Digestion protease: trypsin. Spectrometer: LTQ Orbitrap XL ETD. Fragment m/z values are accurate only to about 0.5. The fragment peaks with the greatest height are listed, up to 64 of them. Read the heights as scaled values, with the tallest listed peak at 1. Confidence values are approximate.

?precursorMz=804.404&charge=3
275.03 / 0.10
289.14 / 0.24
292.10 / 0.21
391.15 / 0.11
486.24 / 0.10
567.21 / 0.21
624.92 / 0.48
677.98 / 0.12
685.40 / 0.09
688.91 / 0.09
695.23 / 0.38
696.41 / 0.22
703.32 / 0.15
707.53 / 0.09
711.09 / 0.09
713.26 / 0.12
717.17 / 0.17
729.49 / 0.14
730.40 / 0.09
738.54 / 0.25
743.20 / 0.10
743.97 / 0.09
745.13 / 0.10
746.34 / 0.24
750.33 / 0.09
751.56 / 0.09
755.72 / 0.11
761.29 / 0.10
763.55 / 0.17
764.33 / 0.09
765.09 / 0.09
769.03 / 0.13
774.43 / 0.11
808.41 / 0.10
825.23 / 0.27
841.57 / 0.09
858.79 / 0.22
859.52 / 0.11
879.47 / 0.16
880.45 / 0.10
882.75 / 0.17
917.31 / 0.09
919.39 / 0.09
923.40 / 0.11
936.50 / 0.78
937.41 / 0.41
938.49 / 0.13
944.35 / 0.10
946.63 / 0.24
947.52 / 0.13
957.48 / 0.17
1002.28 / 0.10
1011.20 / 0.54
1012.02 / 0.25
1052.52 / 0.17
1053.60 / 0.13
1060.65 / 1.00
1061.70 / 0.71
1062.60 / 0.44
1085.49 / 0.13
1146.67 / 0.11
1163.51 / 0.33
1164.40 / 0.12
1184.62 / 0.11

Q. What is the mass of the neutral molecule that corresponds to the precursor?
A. Taking the proton mass 1.00728 off the m/z and then multiplying by 3 gives 2410.190 Da.

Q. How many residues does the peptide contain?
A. Residue count: 20.

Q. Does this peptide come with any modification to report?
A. No, none to report.

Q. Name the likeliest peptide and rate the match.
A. {"YQVEKDRLTDQVGALQYDNR": "firm"}

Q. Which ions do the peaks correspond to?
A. {"289.14": "y2", "292.10": "b2", "391.15": "b3", "567.21": "y4", "624.92": "b10^2", "688.91": "b11^2", "695.23": "y5", "729.49": "b12-18^2", "750.33": "y19^3", "808.41": "y6", "825.23": "y14^2", "858.79": "b15^2", "879.47": "y7", "880.45": "y7 13C", "882.75": "y15^2", "919.39": "b7 or y8-17", "936.50": "y8", "937.41": "y8 13C", "946.63": "y16^2", "1011.20": "y17^2", "1060.65": "y18^2", "1163.51": "y10", "1164.40": "y10 13C"}

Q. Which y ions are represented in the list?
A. y2, y4, y5, y6, y7, y8, y10, y14, y15, y16, y17, y18 and y19.

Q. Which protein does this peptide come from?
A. C2 domain-containing protein (TCDM_11424, V5B4V3), residues 596 to 615.